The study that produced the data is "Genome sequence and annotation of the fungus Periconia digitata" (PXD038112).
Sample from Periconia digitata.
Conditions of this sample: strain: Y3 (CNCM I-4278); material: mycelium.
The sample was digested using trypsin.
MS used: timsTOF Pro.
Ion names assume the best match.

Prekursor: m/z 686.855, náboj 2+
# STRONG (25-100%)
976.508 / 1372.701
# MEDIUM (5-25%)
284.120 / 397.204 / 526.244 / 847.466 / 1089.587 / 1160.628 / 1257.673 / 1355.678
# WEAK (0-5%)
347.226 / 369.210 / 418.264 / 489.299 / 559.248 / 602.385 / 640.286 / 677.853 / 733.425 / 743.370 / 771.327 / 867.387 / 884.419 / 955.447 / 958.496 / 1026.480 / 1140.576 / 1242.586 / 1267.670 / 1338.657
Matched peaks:
ion	m/z
y3 +LSK	347.226
y4 +A	418.264
y5 +A	489.299
y6 +I	602.385
y7 +M	733.425
y8 +N	847.466
y9 +E	976.508
y10 +I	1089.587
y11 +A	1160.628
y12 +P	1257.673
b3 +DPA	284.120
b4 +I	397.204
b5 +E	526.244
b6 +N	640.286
b7 +M	771.327
b8 +I	884.419
b9 +A	955.447
b10 +A	1026.480
y9-H2O	958.496
b8-NH3	867.387
a4	369.210
precursor-H2O(2+)	677.853
precursor	1372.701
Sequence: DPAIENMIAALSK, confident
Mods: none; Calculated monoisotopic mass: 1371.7068 Da; Matched intensity: 91%; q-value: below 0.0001; Measured neutral mass: 1371.695 Da